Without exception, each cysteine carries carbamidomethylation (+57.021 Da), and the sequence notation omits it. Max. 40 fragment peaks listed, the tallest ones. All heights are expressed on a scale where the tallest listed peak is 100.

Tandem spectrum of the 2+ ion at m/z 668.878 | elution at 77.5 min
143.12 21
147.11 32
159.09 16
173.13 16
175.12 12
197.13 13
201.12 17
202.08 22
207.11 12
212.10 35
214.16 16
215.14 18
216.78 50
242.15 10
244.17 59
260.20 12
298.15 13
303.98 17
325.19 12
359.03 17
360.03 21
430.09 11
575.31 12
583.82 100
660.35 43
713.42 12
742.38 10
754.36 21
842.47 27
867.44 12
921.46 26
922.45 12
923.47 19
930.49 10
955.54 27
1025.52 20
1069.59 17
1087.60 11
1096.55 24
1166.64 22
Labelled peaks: 147.11: y_1 +K, 244.17: y_2 +P, 713.42: y_6, 842.47: y_7 +E, 955.54: y_8 +L, 1069.59: y_9 +N, 1166.64: y_10 +P, 583.82: y_10 2+, 575.31: y_10-NH3 2+, 143.12: a_2, 325.19: int(PNL)
Top candidate: AVPNLEELNIPK
Probability: 0.99
Calculated monoisotopic mass: 1335.7398 Da | Bonds covered: 7 of 11 | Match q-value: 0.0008 | Neutral mass: 1335.741 Da

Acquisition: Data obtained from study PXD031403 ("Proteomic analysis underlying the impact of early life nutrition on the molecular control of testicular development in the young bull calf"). Species sampled: Bos taurus. The sample: material: testes parenchyma. Enzyme used for proteolysis: trypsin. Fragmentation was carried out by HCD, with Q Exactive as the instrument.